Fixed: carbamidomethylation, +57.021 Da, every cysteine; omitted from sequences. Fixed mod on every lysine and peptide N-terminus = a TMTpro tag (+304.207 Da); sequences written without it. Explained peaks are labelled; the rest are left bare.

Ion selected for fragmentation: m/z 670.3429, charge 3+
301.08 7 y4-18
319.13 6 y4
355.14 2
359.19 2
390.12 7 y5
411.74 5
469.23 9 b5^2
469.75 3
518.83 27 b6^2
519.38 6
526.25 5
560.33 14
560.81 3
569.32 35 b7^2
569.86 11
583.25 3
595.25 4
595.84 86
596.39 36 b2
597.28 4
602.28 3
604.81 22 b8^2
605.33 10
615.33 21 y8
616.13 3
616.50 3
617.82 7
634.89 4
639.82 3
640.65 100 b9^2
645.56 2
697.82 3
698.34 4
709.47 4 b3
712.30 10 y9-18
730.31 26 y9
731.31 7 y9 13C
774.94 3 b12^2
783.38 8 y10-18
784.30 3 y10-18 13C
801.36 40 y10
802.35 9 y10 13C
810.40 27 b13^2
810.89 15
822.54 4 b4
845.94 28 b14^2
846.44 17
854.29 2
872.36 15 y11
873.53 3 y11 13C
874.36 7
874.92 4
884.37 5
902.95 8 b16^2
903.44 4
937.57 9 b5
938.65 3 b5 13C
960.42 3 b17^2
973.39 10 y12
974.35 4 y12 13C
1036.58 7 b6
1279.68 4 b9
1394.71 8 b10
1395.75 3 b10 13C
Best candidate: YQLLDVTAADPGAAGGDA [almost certain]
PTMs: only the fixed ones
Chemical formula: C81[13C]7H138N20[15N]2O31
Share of listed intensity explained: 68%
Bonds covered: 14 of 17
Protein match: Pyruvate dehydrogenase E1 component (KY5_2447, A0A291Q7I9)
Taxon: Streptomyces formicae
Measured neutral mass: 2008.007 Da
Stretches of unproven order: Y1-Q2, P11-G12

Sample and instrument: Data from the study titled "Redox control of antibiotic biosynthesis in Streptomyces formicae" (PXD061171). Sample species: Streptomyces formicae. Sample conditions: material: whole-cell biomass; medium: SFM agar; time: 5 days growth. Proteolysis was carried out with trypsin. Note that the data were acquired on Orbitrap Eclipse with CID fragmentation. The fragment scans are low resolution (about ±0.5 m/z).